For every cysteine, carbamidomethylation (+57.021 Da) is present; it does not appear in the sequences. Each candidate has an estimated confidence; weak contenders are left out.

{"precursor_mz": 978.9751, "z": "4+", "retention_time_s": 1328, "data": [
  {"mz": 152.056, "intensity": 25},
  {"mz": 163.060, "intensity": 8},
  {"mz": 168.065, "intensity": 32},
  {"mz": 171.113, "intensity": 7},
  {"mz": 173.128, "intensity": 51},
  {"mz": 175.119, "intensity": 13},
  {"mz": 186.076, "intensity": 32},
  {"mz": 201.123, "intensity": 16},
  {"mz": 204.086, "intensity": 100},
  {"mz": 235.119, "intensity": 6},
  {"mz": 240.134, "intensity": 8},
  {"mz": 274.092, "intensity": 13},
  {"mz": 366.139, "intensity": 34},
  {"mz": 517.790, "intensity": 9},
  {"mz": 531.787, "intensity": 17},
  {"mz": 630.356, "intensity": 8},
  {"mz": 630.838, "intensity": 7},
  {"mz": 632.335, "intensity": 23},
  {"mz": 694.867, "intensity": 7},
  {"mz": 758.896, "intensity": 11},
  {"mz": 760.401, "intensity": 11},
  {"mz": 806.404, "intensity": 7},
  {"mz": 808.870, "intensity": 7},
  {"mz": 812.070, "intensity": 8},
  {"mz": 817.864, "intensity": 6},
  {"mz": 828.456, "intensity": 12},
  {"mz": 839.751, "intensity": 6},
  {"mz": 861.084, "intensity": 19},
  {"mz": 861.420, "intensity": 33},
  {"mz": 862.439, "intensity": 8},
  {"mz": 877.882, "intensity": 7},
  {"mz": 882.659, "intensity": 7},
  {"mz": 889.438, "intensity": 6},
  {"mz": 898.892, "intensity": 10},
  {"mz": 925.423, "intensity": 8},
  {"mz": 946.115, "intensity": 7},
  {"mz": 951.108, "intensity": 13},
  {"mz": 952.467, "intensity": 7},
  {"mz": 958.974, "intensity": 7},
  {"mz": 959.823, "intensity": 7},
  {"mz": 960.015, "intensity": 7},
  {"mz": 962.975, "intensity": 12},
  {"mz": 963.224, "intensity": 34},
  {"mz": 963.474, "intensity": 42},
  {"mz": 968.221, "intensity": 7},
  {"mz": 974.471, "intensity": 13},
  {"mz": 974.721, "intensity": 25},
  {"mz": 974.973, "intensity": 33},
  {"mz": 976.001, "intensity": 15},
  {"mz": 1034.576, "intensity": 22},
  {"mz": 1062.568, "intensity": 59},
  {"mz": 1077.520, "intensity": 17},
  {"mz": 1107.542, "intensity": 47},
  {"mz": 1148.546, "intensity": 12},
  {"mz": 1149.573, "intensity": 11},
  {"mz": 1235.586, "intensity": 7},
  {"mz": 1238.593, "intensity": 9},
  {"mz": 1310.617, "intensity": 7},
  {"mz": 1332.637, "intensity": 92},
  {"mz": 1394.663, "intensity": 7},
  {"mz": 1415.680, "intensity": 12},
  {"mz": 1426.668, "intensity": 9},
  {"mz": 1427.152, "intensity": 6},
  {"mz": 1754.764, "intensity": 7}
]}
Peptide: TVATTRPTPHPTGAQTQTTFTTHM(ox)PSASTEQPTATSR
ID confidence: 90%
Competing matches: none
Modified residues: oxidation on M24 | Theoretical neutral mass: 3911.8708 Da | Mass error: +0.1 ppm | Share of listed intensity explained: 58% | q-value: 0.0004 | Precursor neutral mass: 3911.871 Da
Assigned peaks: VA internal 171.113, a2 173.128, y1 175.119, b2 201.123, PH internal 235.119, b10²⁺ 531.787, b6 630.356, b12²⁺ 630.838, y6 632.335, b14²⁺ 694.867, b15²⁺ 758.896, y7 760.401, y15²⁺ 808.870, b23³⁺ 812.070, b8 828.456, b24³⁺ 861.084, b24³⁺ M+1 861.420, y8 889.438, y27³⁺ 951.108, p-CH4SO⁴⁺ 962.975, p-CH4SO⁴⁺ M+1 963.224, p-CH4SO⁴⁺ M+2 963.474, p-H2O⁴⁺ 974.471, p-NH3⁴⁺ 974.721, p-NH3⁴⁺ M+1 974.973, a10 1034.576, b10 1062.568, y10 1077.520, y11 1148.546, y12 1235.586, y13 1332.637, y14-CH4SO 1415.680

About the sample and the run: Proteins digested either in solution (ISD) or by protein aggregation capture (PAC); optional plasma pretreatments coded SMSC and RPR; LC-MS/MS proteomics. enzyme=trypsin. Ion dissociation was performed by HCD.